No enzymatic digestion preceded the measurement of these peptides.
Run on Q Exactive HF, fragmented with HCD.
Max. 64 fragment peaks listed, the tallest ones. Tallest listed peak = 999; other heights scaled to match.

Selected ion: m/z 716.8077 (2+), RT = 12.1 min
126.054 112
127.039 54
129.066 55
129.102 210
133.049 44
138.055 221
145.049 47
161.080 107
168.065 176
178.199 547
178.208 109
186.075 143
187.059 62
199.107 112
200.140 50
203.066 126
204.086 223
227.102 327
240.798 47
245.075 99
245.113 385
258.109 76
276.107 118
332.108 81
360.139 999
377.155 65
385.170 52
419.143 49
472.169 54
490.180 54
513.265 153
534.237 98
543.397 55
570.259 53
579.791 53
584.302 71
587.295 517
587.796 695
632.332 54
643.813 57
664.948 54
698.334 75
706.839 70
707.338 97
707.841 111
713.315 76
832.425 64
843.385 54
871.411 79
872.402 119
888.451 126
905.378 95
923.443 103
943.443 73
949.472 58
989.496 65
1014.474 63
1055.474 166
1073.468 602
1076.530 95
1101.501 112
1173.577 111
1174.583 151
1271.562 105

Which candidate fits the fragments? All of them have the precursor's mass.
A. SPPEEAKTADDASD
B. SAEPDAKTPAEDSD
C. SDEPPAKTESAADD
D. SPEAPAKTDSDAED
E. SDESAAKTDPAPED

Candidate E, SDESAAKTDPAPED. Count the b and y ions that match: 0 for A, 1 for B, 3 for C, 1 for D and 11 for E.

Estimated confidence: 0.99
Identified fragments: 360.139 [y3 +PED] | 872.402 [y8] | 943.443 [y9 +A] | 1014.474 [y10 +A] | 1101.501 [y11 +S] | 203.066 [b2 +SD] | 332.108 [b3 +E] | 419.143 [b4 +S] | 490.180 [b5 +A] | 905.378 [b9] | 1073.468 [b11 +PA] | 245.075 [y2-H2O] | 472.169 [b5-H2O] | 1055.474 [b11-H2O] | 385.170 [TDPA internal]
Probable second peptide in the scan: AGEPSTGKDERNLG/2 at m/z 715.85, with 129.066 [b2] | 258.109 [b3] | 843.385 [b9] | 888.451 [y8] | 989.496 [y9] | 1076.530 [y10] | 1173.577 [y11]